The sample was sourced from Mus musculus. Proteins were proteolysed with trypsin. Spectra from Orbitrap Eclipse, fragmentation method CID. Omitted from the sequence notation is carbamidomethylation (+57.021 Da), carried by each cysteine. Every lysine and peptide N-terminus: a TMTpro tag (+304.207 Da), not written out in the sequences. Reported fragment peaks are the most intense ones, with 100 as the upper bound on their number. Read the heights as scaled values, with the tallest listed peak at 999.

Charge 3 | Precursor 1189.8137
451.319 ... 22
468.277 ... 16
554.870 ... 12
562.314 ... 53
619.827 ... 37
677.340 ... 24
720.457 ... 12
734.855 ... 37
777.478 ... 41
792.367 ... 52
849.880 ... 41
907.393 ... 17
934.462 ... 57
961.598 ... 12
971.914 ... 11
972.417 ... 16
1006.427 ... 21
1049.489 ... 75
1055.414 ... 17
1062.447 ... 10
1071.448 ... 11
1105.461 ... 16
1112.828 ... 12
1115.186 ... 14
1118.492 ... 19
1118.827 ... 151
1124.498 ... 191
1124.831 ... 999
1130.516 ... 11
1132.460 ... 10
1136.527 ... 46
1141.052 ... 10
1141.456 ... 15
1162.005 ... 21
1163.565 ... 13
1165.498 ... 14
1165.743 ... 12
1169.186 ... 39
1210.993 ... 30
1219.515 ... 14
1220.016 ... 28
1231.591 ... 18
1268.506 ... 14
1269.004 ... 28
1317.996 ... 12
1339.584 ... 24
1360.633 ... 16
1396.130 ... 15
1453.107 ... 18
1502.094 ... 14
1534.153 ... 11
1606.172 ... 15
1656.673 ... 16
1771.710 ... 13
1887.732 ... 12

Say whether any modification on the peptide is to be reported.
Yes, it has phosphorylation on S8 and phosphorylation on S10.

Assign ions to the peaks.
451.319 y1 +K, 562.314 y6++, 619.827 y7++ +D, 677.340 y8++ +D, 734.855 y9++ +D, 792.367 y10++ +D, 849.880 y11++ +D, 907.393 y12++ +D, 971.914 y13++ +E, 1055.414 y14++ +S[Phospho], 468.277 b1 +Y, 934.462 b5, 1049.489 b6 +D, 1006.427 y14-H3PO4++, 1210.993 y17-H3PO4++, 1268.506 y18-H3PO4++, 1231.591 b8-H3PO4, 1360.633 b9-H3PO4, 1656.673 b11-H3PO4, 1771.710 b12-H3PO4, 972.417 y13++ isotope, 1269.004 y18-H3PO4++ isotope

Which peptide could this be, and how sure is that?
YFGFDDLS[Phospho]ES[Phospho]EDDDDDDCQVERK
Assignment confidence: 99%
Also possible: n/a

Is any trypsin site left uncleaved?
1, namely after R22.

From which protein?
Wings apart-like protein homolog (Wapl, Q65Z40), residues 461 to 483.

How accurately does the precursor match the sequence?
Computed m/z 1189.8154, giving -1.4 ppm error.

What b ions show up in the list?
b1, b5 and b6.